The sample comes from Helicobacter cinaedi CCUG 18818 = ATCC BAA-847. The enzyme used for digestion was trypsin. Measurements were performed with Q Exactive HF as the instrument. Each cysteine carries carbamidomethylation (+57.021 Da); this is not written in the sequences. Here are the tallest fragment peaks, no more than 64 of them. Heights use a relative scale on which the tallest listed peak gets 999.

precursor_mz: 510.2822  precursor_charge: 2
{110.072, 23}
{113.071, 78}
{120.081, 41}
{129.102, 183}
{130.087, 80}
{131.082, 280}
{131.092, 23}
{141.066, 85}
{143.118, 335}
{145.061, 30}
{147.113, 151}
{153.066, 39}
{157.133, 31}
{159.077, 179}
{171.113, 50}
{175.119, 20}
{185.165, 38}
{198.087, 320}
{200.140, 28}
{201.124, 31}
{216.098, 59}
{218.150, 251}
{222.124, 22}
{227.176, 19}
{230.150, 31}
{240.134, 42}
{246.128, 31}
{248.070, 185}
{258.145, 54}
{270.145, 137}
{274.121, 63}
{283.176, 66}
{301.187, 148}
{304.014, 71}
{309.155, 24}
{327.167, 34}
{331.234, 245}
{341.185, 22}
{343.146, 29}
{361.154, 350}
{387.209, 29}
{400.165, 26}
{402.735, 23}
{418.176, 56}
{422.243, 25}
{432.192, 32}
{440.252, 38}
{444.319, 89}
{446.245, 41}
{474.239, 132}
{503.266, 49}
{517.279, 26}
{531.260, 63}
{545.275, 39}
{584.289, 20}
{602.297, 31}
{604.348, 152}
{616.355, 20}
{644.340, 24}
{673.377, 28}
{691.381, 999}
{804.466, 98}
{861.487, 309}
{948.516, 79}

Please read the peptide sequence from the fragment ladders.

The uncharged mass of the precursor at m/z 510.2822 (2+) is 1018.550 Da.

y series, reading in from the C-terminus, initial value water plus a proton (19.018):
y1 147.113: +128.095 = K
y2 218.150: +71.037 = A
y3 331.234: +113.084 = L/I
y4 444.319: +113.085 = L/I
y5 604.348: +160.029 = C(+57.02)
y6 691.381: +87.033 = S
y7 804.466: +113.085 = L/I
y8 861.487: +57.021 = G
y9 948.516: +87.029 = S
Gap from the last y ion to MH+: 71.04 = A

b ladder (N-terminus first), start = proton (1.007):
b2 159.077: +158.070 = a gap that fits A + S, or G + T (order open)
b3 216.098: +57.021 = G

Match = ASGISCIIAK, mass (calc.) = 1018.548 Da. The masses do not tell L from I, so that choice is not read from the ladders.

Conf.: very strong, 99%
Ion assignments: 129.102 y1-H2O, 130.087 y1-NH3, 131.082 a2, 131.092 y1-NH3 13C, 141.066 b2-H2O, 143.118 int. GI-CO, 145.061 int. SG, 147.113 y1, 159.077 b2, 171.113 int. GI, 198.087 b3-H2O, 200.140 y2-H2O, 201.124 y2-NH3, 216.098 b3, 218.150 y2, 227.176 int. II, 240.134 int. SGI-H2O, 246.128 int. CI-CO, 248.070 int. SC, 258.145 int. SGI, 274.121 int. CI, 331.234 y3, 343.146 int. ISC-H2O, 361.154 int. ISC, 402.735 y7^2+, 418.176 int. GISC, 422.243 y8-H2O^2+, 444.319 y4, 474.239 int. ISCI, 604.348 y5, 673.377 y6-H2O, 691.381 y6, 804.466 y7, 861.487 y8, 948.516 y9